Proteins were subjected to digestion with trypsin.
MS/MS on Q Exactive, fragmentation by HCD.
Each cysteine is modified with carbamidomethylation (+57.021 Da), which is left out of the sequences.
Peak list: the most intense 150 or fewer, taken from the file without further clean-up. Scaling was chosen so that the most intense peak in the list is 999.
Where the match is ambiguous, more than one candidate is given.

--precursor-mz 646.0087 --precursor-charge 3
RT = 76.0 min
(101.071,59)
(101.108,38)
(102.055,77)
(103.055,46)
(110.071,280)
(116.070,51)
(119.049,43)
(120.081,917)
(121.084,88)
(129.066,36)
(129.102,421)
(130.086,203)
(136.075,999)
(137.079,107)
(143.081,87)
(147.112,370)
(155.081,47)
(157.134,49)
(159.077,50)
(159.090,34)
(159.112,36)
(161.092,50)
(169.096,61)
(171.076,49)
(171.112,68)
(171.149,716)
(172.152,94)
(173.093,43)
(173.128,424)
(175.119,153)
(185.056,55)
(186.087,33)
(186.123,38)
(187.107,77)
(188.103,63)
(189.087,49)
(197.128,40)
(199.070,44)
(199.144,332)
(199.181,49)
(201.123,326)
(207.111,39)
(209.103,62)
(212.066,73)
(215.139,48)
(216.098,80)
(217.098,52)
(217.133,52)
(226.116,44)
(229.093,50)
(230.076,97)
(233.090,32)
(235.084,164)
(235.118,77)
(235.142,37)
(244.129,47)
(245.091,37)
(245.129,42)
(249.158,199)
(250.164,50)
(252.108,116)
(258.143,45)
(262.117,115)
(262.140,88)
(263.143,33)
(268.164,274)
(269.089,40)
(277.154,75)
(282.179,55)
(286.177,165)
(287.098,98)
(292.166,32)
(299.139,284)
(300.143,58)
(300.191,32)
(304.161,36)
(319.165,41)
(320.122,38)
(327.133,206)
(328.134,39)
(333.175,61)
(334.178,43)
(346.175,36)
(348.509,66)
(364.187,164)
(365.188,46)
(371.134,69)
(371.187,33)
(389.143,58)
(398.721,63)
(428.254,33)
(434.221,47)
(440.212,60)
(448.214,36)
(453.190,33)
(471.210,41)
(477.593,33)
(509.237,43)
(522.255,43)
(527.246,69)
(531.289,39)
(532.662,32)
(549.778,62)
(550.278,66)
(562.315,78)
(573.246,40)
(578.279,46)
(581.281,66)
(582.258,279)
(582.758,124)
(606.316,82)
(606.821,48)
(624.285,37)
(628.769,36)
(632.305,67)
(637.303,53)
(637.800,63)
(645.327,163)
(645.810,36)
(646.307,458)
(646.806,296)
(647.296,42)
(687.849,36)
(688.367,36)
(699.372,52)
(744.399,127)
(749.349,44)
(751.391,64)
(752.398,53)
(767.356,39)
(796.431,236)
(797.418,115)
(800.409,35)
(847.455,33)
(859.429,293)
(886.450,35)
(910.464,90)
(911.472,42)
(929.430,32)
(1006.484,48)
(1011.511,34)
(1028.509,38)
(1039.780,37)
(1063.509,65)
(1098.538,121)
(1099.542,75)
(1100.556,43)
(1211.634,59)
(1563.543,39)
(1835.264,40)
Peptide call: VVSIYYISTNPHSAASVK
Assignment confidence: firm
Other possibilities: none
Error: -3.0 ppm; Explained intensity: 37%; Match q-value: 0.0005; Order not shown by the fragments: I4-Y5, S13-V17
Assignments: 147.112 y(1), 699.372 y(7), 796.431 y(8), 398.721 y(8) 2+, 910.464 y(9), 1011.511 y(10), 1098.538 y(11), 549.778 y(11) 2+, 1211.634 y(12), 606.316 y(12) 2+, 199.144 b(2), 286.177 b(3), 562.315 b(5), 687.849 b(12) 2+, 129.102 y(1)-H2O, 130.086 y(1)-NH3, 268.164 b(3)-H2O, 886.450 b(17)-H2O 2+, 171.149 a(2), 258.143 int(ASV), 282.179 int(VSI-H2O), 300.191 int(VSI), 346.175 int(SIY-H2O), 364.187 int(SIY), 527.246 int(SIYY), 101.108 imm(K), 110.071 imm(H), 136.075 imm(Y), 137.079 imm(Y) isotope, 172.152 a(2) isotope, 365.188 int(SIY) isotope, 550.278 y(11) 2+ isotope, 606.821 y(12) 2+ isotope, 911.472 y(9) isotope, 1099.542 y(11) isotope